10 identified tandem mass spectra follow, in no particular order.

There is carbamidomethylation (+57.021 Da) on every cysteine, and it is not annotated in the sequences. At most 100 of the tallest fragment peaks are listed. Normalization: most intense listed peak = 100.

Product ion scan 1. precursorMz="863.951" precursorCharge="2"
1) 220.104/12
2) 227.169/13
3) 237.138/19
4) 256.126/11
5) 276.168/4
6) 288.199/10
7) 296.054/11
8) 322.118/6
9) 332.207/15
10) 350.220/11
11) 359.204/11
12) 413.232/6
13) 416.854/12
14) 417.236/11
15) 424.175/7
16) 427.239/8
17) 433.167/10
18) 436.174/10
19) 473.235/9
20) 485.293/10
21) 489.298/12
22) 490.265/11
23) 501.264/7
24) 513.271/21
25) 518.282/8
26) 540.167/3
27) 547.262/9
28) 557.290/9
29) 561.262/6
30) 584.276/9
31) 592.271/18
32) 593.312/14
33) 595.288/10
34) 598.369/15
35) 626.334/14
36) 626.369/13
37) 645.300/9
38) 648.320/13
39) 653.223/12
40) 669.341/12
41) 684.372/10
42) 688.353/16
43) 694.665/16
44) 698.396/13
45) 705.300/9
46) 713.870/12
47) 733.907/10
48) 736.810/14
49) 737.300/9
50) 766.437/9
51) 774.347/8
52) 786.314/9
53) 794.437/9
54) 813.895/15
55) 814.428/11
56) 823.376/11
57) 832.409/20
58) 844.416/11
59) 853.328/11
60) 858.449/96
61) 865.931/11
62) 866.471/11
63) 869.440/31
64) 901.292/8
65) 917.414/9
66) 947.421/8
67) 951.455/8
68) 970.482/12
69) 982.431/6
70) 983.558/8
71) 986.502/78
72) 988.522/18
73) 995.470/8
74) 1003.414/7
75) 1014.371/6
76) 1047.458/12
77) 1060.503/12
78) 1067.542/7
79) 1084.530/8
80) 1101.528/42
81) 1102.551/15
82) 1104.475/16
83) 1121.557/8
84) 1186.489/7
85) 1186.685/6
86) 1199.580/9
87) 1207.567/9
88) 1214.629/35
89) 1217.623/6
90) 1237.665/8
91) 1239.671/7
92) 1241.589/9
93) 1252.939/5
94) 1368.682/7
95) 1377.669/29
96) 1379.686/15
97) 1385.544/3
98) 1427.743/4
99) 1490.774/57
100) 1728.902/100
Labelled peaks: y8 (858.449), y9 (986.502), y13 (1490.774), y10 (1101.528), y11 (1214.629), b7 (869.440), y12 (1377.669), b2 (237.138), a5 (598.369), b3-H2O (332.207), b5 (626.369), y3 (359.204), b3 (350.220), y5 (547.262), b11 (1237.665), y10-NH3 (1084.530), b12 (1368.682), b9 (1067.542)
Peptide call: HVIYIDQPTLGMPSR, confident
Molecular formula: C77H123N21O22S | Monoisotopic mass: 1725.8872 Da | Bond coverage: 10 of 14 | Source protein: Membrane metallo-endopeptidase-like 1 (Mmel1, Q9JLI3)

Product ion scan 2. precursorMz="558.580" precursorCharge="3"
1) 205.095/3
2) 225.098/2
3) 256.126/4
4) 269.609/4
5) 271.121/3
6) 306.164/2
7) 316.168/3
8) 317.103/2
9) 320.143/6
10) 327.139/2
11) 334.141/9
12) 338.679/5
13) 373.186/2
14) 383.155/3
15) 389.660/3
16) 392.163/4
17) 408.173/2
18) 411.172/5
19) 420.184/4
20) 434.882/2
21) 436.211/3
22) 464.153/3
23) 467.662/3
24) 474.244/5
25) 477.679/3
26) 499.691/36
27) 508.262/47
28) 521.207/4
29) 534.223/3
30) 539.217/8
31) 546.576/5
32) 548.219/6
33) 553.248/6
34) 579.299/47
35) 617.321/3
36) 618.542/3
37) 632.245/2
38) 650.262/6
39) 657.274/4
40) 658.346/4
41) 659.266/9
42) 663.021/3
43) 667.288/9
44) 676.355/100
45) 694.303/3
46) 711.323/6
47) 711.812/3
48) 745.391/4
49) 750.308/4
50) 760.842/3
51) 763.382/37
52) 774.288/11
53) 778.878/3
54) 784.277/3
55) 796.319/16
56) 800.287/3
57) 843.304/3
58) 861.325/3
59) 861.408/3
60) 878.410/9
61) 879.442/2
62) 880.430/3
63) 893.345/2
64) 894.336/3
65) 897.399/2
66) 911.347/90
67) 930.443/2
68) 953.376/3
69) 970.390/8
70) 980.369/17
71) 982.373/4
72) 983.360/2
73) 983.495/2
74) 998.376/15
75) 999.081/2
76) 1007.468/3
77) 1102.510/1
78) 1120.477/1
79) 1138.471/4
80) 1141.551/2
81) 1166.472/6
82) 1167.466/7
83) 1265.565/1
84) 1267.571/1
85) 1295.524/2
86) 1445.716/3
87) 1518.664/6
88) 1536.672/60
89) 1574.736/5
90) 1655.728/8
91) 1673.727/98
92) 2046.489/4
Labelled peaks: y5 (676.355), prec (1673.727), b7 (911.347), y12 (1536.672), y4 (579.299), y3 (508.262), y6 (763.382), b8(2+) (499.691), b8-H2O (980.369), b6 (796.319), b8 (998.376), y7 (878.410), b5 (667.288), b5(2+) (334.141), b9-H2O(2+) (539.217), b10 isotope (1167.466), b9(2+) (548.219), y12-H2O (1518.664), y11(2+) (711.323), b10 (1166.472), b5-NH3 (650.262), y5(2+) (338.679), SPA internal (256.126), b3-NH3 (392.163), b12(2+) (750.308), b11(2+) (657.274), y6-H2O (745.391), b4-NH3 (521.207), a10 (1138.471), b7-NH3 (894.336), y8 (1007.468), b6-H2O(2+) (389.660), y6-H2O(2+) (373.186), a2 (225.098), b7-H2O (893.345), b11-H2O (1295.524), y10 (1265.565)
Peptide call: HDREEEDSPAFWR, confident
Molecular formula: C72H100N22O25 | Monoisotopic mass: 1672.7230 Da | Bond coverage: 11 of 12 | Source protein: Bis(5'-adenosyl)-triphosphatase (Fhit, O89106)

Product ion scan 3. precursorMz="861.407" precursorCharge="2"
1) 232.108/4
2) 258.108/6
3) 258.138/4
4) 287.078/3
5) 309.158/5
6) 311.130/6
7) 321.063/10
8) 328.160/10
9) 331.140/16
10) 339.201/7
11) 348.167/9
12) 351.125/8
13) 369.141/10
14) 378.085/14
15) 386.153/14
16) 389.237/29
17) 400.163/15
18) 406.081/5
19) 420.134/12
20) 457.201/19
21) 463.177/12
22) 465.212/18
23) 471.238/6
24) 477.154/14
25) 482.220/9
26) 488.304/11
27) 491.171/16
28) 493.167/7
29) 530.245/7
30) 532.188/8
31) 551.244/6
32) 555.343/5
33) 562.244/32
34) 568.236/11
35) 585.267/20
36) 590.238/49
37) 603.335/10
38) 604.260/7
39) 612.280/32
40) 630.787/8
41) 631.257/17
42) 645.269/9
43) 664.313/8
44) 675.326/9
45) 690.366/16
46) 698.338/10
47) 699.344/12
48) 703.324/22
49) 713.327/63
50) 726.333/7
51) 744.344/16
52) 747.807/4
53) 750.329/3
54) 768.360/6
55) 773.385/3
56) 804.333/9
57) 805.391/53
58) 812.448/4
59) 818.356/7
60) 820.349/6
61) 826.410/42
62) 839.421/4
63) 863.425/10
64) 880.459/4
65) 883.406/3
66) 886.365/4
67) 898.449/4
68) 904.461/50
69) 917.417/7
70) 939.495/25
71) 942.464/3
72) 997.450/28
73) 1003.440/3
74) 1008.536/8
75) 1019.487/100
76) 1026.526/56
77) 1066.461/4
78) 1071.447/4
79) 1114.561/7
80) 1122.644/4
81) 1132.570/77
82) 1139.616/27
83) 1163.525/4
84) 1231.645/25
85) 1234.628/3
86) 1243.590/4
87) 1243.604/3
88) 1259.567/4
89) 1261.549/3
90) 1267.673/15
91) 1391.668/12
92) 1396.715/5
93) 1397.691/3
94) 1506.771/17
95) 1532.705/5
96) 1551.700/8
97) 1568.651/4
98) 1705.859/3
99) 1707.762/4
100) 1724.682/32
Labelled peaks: y9 (1019.487), y10 (1132.570), y7 (805.391), y8 (904.461), b5 (590.238), a5 (562.244), y3 (389.237), y11 (1231.645), b6 (703.324), b4 (491.171), b3 (331.140), y6 (690.366), GCCV internal (477.154), a4 (463.177), CCV internal (420.134), y12 (1391.668), y4 (488.304), y5 (603.335), a6 (675.326), y13 (1551.700), b7 (818.356), b8 (917.417), y10-H2O (1114.561)
Peptide call: LGCCVIDVDSDVLEK, confident
Molecular formula: C71H120N18O27S2 | Monoisotopic mass: 1720.8012 Da | Bond coverage: 11 of 14 | Source protein: Threonine synthase-like 1 (Thnsl1, Q8BH55)

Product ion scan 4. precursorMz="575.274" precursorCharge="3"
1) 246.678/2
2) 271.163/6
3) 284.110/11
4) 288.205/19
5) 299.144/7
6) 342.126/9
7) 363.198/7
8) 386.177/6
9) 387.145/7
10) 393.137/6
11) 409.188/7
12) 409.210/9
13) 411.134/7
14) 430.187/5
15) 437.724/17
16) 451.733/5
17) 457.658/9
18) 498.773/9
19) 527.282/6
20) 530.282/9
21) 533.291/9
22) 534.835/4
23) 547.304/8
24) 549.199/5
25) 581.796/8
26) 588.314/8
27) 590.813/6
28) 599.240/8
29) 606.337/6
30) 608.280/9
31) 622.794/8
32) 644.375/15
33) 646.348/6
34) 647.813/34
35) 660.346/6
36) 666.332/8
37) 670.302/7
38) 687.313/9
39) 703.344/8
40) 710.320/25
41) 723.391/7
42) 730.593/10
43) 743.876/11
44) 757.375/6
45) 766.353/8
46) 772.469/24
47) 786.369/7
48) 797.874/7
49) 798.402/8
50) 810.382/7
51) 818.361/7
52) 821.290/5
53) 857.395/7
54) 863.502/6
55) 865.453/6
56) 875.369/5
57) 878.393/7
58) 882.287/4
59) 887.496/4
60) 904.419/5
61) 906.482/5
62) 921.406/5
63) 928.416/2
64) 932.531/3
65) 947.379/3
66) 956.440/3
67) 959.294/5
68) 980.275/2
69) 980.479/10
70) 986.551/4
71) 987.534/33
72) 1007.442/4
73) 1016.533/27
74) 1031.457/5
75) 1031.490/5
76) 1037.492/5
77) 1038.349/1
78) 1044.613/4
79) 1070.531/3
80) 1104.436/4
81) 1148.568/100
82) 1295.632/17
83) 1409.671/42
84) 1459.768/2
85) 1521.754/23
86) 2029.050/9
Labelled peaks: y10(2+) (647.813), y8 (1016.533), y6 (772.469), y12 (1521.754), y2 (288.205), y5 (644.375), b13-H2O(2+) (766.353), y9-NH3(2+) (581.796), b4 (430.187), y7 (887.496)
Peptide call: DSLNDYEDKLQDLR, confident
Molecular formula: C72H114N20O29 | Monoisotopic mass: 1722.8061 Da | Bond coverage: 7 of 13 | Source protein: Laminin subunit alpha-3 (Lama3, Q61789)

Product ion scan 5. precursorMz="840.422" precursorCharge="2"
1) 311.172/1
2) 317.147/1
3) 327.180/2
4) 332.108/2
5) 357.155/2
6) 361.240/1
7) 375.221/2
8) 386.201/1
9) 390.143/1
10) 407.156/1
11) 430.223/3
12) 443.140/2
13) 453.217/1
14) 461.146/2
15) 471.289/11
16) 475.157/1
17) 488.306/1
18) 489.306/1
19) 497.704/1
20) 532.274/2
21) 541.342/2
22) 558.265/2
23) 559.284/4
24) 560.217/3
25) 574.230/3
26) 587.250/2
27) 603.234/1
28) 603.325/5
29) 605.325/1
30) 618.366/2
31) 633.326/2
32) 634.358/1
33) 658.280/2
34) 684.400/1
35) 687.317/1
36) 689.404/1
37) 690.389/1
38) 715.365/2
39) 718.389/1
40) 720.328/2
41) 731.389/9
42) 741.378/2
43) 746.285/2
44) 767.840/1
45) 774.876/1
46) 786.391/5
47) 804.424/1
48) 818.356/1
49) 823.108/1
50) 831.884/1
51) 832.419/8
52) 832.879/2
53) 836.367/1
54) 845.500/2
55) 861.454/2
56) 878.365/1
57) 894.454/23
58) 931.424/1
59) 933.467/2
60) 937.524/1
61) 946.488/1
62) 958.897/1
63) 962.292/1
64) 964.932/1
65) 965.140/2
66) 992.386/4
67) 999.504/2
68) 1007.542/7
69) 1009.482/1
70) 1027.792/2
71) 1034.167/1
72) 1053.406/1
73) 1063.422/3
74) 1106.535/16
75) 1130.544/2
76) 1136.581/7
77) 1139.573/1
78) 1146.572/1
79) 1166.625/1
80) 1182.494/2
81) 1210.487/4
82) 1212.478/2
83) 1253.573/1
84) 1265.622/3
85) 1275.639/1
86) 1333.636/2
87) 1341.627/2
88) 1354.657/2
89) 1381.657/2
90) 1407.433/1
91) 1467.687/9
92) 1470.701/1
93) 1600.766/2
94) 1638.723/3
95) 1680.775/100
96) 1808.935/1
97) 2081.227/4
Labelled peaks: y7 (894.454), y4-NH3 (471.289), y12 (1467.687), y6 (731.389), y9 (1136.581), y8 (1007.542), y5 (603.325), b7 (786.391), y10 (1265.622), y10(2+) (633.326), y3 (375.221), SDE internal (332.108), YQD internal (407.156), b8-H2O (931.424), y13-H2O(2+) (774.876), y4 (488.306)
Peptide call: IVSDEEIYQDLLDK, confident
Molecular formula: C74H118N16O28 | Monoisotopic mass: 1678.8301 Da | Bond coverage: 9 of 13 | Source protein: V-type proton ATPase subunit E 2 (Atp6v1e2, Q9D593)

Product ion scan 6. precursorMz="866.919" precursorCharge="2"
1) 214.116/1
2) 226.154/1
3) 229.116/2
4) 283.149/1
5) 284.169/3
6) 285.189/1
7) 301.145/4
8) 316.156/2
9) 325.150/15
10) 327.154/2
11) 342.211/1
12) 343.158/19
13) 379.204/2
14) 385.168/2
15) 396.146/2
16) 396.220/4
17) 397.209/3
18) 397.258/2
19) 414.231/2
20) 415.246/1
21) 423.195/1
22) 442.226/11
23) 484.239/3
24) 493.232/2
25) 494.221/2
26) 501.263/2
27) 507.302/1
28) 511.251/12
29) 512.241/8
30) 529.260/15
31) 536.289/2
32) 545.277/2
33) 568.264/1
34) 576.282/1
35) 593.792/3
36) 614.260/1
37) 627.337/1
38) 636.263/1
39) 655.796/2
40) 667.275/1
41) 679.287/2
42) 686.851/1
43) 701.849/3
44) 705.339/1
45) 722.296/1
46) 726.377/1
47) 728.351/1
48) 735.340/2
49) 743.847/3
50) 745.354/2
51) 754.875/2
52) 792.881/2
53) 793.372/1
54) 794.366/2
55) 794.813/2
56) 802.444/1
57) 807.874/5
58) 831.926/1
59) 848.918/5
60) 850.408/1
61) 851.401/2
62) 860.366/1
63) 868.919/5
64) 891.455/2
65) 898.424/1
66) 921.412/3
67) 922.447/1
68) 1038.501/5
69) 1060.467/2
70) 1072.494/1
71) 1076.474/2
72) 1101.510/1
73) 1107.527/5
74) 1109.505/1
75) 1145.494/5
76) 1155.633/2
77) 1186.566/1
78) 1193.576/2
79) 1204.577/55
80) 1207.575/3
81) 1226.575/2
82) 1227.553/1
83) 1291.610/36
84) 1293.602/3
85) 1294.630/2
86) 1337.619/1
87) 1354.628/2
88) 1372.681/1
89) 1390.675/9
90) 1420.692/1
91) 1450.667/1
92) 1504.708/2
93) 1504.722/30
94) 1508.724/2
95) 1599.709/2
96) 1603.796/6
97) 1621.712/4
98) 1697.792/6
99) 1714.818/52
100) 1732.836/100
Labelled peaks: prec (1732.836), y11 (1204.577), y12 (1291.610), b5 (529.260), b5-H2O (511.251), b4 (442.226), y15 (1603.796), b10-NH3 (1038.501), y10 (1107.527), y11-H2O(2+) (593.792), a5 (501.263), y14-NH3(2+) (745.354), a4 (414.231), y11-H2O (1186.566)
Peptide call: EPKSSPTQSLSNSNEK, probable
Molecular formula: C70H117N21O30 | Monoisotopic mass: 1731.8275 Da | Bond coverage: 4 of 15 | Source protein: Proliferation marker protein Ki-67 (Mki67, E9PVX6)

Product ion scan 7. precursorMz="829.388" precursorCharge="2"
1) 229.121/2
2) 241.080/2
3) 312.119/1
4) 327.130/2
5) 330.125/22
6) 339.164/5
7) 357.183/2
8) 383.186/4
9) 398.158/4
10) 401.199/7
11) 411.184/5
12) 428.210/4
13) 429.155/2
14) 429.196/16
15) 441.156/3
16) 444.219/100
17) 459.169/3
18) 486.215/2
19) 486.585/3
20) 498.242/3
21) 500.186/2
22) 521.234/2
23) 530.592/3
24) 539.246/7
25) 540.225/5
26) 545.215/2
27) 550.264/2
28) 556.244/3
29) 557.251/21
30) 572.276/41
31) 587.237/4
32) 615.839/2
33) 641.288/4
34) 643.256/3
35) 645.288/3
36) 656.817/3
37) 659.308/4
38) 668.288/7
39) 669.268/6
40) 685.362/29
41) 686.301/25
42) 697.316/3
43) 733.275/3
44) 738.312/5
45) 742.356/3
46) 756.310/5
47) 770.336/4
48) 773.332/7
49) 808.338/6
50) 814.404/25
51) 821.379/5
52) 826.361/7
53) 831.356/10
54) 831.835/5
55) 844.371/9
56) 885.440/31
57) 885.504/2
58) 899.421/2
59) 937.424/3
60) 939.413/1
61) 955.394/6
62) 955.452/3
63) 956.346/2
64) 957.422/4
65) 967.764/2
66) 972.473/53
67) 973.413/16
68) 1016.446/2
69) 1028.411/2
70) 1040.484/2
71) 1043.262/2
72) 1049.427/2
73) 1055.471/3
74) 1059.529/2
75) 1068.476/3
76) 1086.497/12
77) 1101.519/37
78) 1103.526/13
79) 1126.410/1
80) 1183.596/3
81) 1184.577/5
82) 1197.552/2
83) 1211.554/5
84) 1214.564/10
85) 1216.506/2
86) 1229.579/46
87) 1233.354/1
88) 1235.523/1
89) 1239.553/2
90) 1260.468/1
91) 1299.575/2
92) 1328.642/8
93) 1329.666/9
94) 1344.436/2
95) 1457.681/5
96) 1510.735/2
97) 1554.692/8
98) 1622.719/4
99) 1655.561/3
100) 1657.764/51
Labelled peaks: y4 (444.219), y9 (972.473), prec (1657.764), y11 (1229.579), y5 (572.276), y10 (1101.519), y8 (885.440), y6 (685.362), y7 (814.404), b6 (686.301), b3 (330.125), b5 (557.251), b4 (429.196), b9 (973.413), b10 (1086.497), b11 (1214.564), b8 (844.371), y12 (1328.642), b6-H2O (668.288), b7 (773.332), a4 (401.199), b5-H2O (539.246), b8-H2O (826.361), b9-H2O (955.394), b6-NH3 (669.268), y13 (1457.681), b4-H2O (411.184), b5-NH3 (540.225), b7-NH3 (756.310), y11-H2O (1211.554), b10-H2O (1068.476), y9-NH3 (955.452), y14-H2O (1510.735), b3-H2O (312.119)
Peptide call: EAEVQESAELQPGDR, confident
Molecular formula: C67H108N20O29 | Monoisotopic mass: 1656.7591 Da | Bond coverage: 10 of 14 | Source protein: Thioredoxin domain-containing protein 16 (Txndc16, Q7TN22)

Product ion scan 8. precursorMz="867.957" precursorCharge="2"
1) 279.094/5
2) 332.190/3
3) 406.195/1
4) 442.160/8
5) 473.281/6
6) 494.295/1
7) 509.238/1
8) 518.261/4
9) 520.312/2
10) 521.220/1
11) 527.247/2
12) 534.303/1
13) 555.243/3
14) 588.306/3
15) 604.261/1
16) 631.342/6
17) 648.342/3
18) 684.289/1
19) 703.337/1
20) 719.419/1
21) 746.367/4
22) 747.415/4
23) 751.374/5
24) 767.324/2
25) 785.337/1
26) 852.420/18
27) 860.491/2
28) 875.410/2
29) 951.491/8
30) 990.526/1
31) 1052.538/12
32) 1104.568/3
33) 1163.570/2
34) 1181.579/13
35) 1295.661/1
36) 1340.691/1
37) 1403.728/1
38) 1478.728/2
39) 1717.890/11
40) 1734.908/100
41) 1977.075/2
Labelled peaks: prec (1734.908), y6 (631.342), y5 (518.261), b6 (747.415), y7 (746.367), b5 (648.342), b9 (1104.568), y3 (332.190), b7 (860.491), y8 (875.410), a6 (719.419), b12 (1403.728), b4 (534.303)
Peptide call: RYTLNVLEDLGEGQK, probable
Molecular formula: C75H123N21O26 | Monoisotopic mass: 1733.8948 Da | Bond coverage: 8 of 14 | Source protein: Plastin-3 (Pls3, Q99K51)

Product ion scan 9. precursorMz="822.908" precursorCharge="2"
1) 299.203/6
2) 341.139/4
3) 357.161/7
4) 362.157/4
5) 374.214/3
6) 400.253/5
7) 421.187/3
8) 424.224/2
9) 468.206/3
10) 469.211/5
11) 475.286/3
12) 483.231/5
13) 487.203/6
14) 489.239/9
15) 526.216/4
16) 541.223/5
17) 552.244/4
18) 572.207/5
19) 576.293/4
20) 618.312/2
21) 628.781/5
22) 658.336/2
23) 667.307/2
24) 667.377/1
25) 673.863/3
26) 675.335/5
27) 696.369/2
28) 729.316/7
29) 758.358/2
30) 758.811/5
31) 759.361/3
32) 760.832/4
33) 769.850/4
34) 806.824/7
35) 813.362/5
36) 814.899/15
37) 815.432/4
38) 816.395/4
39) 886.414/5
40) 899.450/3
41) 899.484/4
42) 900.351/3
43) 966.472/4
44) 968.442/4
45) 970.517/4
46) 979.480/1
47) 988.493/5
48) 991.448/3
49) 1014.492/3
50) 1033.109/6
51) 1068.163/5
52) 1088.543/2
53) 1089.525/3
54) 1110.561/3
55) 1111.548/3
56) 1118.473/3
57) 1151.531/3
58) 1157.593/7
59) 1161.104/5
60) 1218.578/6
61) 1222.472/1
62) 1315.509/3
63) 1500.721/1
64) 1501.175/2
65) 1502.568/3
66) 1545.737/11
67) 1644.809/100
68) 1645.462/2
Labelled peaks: prec (1644.809), y14 (1545.737), y4 (489.239), b3 (299.203), b9 (970.517), y3 (374.214), b6 (658.336), y10 (1088.543)
Peptide call: VKAEETQAIADDAQR, probable
Molecular formula: C67H113N21O27 | Monoisotopic mass: 1643.8115 Da | Bond coverage: 7 of 14 | Source protein: Dynein, axonemal, heavy chain 6 (Dnah6, E9Q0B6)

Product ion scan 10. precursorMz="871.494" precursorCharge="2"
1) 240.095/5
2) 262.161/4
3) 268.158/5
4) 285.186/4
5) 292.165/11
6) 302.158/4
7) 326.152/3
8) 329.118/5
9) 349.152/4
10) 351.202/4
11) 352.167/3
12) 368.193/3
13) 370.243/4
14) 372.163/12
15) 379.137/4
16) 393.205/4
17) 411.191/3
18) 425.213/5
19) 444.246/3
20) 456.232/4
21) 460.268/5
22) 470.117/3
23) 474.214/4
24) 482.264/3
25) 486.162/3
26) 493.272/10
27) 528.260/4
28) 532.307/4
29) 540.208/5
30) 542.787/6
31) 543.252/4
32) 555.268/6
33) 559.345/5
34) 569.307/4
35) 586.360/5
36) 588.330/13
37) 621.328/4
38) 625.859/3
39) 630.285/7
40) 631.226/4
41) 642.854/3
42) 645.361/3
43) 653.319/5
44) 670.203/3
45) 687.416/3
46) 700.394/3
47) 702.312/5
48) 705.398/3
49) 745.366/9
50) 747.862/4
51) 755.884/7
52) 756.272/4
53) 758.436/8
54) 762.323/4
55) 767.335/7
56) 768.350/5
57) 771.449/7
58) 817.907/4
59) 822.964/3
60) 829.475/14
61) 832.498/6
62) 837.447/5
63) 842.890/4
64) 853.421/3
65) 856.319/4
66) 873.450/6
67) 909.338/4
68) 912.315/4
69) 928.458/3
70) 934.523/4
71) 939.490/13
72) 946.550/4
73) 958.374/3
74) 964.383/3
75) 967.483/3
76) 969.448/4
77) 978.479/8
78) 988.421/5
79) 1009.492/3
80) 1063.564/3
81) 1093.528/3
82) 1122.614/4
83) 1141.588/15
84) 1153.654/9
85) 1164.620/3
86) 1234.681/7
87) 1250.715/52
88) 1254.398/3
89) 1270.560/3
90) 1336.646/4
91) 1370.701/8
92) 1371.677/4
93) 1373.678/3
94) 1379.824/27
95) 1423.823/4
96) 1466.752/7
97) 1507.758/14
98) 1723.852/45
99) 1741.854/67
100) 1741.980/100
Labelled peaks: prec (1741.980), y13 (1250.715), y8 (829.475), y5 (588.330), y12 (1153.654), y7 (758.436), y15(2+) (771.449), y4 (460.268), y13(2+) (625.859)
Peptide call: VTYKPGPVAAGLQAELK, probable
Molecular formula: C80H132N20O23 | Monoisotopic mass: 1740.9774 Da | Bond coverage: 7 of 16 | Source protein: Sperm-associated antigen 17 (Spag17, Q5S003)

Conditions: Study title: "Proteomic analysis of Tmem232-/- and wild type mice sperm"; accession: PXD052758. The sample was sourced from Mus musculus. Digested with trypsin. Acquired on timsTOF Pro. Charge deconvolution was applied to those fragments whose charge was readable.